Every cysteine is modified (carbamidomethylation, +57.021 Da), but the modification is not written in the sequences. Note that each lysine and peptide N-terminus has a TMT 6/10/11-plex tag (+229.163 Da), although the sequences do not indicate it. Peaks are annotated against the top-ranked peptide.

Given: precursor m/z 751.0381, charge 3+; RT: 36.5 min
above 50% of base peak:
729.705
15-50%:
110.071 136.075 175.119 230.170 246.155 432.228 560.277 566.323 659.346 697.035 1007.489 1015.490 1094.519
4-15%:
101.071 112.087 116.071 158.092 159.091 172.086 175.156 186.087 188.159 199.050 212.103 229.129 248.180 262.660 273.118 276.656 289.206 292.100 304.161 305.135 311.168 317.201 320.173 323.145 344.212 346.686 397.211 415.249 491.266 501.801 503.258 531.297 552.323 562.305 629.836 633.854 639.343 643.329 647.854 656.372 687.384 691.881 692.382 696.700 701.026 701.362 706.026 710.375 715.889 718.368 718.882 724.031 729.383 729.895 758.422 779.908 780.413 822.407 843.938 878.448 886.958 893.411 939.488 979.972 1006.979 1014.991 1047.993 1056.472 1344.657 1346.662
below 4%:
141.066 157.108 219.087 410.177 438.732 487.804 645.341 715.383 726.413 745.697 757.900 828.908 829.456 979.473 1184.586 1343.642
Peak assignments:
175.119 → y1 +R
304.161 → y2 +E
317.201 → b1 +S
432.228 → b2 +D
531.297 → b3 +V
645.341 → b4 +N
501.801 → b5 2+ +K
566.323 → b6 2+ +E
647.854 → b7 2+ +Y
729.383 → b8 2+ +Y
779.908 → b9 2+ +T
843.938 → b10 2+ +Q
157.108 → y1-H2O
158.092 → y1-NH3
893.411 → y7-CH4SO
1056.472 → y8-CH4SO
639.343 → b7-NH3 2+
289.206 → a1
729.705 → prec-CH4SO 3+
101.071 → immonium Q
112.087 → immonium R-NH3
136.075 → immonium Y
230.170 → whole tag
780.413 → b9 2+ M+1
Possible sequences:
#1 SDVNKEYYTQNM(ox)ER, 99%
Elemental formula: C90[13C]8H153N23[15N]2O33S
Theoretical neutral mass: 2250.0992 Da
Mass error: -3.0 ppm
Bonds covered: 12 of 13
Observed mass: 2250.092 Da
Residues the ladder does not order: N11-M12

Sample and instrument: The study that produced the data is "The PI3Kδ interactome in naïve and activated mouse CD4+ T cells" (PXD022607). Sample species: Mus musculus. The sample: material: CD4+ T cell blasts; extract: streptavidin affinity purification; mixed: p110δ-AviTag vs control pull-down, unstimulated vs TCR-stimulated. Protease: trypsin. The peptide ions were fragmented by HCD; the mass spectrometer was Q Exactive Plus.